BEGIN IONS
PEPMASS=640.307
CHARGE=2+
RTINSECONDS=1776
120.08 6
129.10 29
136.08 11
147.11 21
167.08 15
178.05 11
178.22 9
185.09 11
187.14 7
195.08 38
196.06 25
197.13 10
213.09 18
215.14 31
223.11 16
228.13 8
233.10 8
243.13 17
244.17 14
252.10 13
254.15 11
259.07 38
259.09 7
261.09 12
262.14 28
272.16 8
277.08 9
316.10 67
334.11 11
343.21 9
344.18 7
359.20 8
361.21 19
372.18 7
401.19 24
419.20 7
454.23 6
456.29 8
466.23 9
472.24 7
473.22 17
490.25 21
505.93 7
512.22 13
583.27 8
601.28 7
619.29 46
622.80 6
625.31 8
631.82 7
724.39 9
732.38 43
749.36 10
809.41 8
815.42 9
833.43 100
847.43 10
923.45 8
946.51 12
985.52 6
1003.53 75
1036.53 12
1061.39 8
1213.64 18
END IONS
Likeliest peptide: EM[+15.9949]GLTIEEVDK - 99%
Modifications: oxidation on M2
Chemical formula: C53H90N12O22S
Calculated mass: 1278.6013 Da
Backbone bonds with an ion: 9 of 10
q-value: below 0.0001
Measured neutral mass: 1278.599 Da
Peak annotations:
y1: 147.11
y2: 262.14
y3: 361.21
y4: 490.25
y5: 619.29
y6: 732.38
y7: 833.43
y8: 946.51
y9: 1003.53
b2: 277.08
b3: 334.11
y1-H2O: 129.10
y3-NH3: 344.18
y4-H2O: 472.24
y4-NH3: 473.22
y5-H2O: 601.28
y7-H2O: 815.42
y9-H2O: 985.52
b2-CH4SO: 213.09
b2-H2O: 259.07
b3-H2O: 316.10
LT-CO internal: 187.14
LT-H2O internal: 197.13
LT internal: 215.14
IE internal: 243.13
GLT-H2O internal: 254.15
EE internal: 259.09
GLT internal: 272.16
IEE internal: 372.18
M[+15.9949]GLT internal: 419.20

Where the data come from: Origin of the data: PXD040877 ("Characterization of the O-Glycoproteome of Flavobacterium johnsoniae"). The biological source of the sample is Flavobacterium johnsoniae UW101. Cleavage enzyme: trypsin. Instrument = Orbitrap Fusion Lumos.